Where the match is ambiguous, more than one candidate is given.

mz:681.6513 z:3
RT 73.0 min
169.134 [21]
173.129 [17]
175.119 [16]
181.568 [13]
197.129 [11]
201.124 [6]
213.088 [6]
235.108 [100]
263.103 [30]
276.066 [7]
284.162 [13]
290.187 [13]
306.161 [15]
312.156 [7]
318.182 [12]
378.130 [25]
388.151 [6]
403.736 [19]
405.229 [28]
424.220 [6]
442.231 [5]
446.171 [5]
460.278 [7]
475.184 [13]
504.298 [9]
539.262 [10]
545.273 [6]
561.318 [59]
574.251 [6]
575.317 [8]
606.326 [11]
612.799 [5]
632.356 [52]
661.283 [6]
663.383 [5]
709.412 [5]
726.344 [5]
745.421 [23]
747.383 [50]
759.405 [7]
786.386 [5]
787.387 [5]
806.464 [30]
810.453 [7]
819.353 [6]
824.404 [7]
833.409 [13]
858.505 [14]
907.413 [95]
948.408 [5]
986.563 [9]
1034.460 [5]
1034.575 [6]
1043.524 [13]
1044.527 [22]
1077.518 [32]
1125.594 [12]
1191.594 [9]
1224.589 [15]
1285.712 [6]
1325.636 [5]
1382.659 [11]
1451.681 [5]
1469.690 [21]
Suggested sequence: DFDPVSGTFK[Acetyl]C[Carbamidomethyl]DAGVVMR (firm, 99%)
Mods: acetylation on K10 and carbamidomethylation on C11; Elemental formula: C88H135N23O29S2; Monoisotopic mass: 2041.9237 Da; Explained intensity: 72%; Bond coverage: 16 of 17; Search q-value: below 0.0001; Source protein: D-2-hydroxyglutarate--pyruvate transhydrogenase DLD3 (DLD3, P39976); Location: 126-143; Neutral mass: 2041.932 Da
Annotated peaks:
169.134,internal PV-CO
175.119,y1
197.129,internal PV
213.088,internal DP
235.108,a2
263.103,b2
276.066,internal C[Carbamidomethyl]D
284.162,internal PVS
290.187,internal FK[Acetyl]-CO
306.161,y2
312.156,internal DPV
318.182,internal FK[Acetyl]
378.130,b3
405.229,y3
442.231,internal PVSGT
446.171,internal K[Acetyl]C[Carbamidomethyl]D
475.184,b4
504.298,y4
539.262,y9²⁺
561.318,y5
574.251,b5
612.799,y10²⁺
632.356,y6
661.283,b6
726.344,y13-H2O²⁺
747.383,y7
819.353,b8
824.404,y15-H2O²⁺
833.409,y15²⁺
907.413,y8
948.408,b9-H2O
1077.518,y9
1224.589,y10
1325.636,y11
1382.659,y12
1451.681,y13-H2O
1469.690,y13

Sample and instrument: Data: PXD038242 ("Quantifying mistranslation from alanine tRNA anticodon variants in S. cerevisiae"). The sample derives from Saccharomyces cerevisiae. Experimental condition: material: cells; medium: medium lacking leucine and uracil. Protein digestion was performed with trypsin. MS2 spectra: HCD, acquired on Orbitrap Eclipse.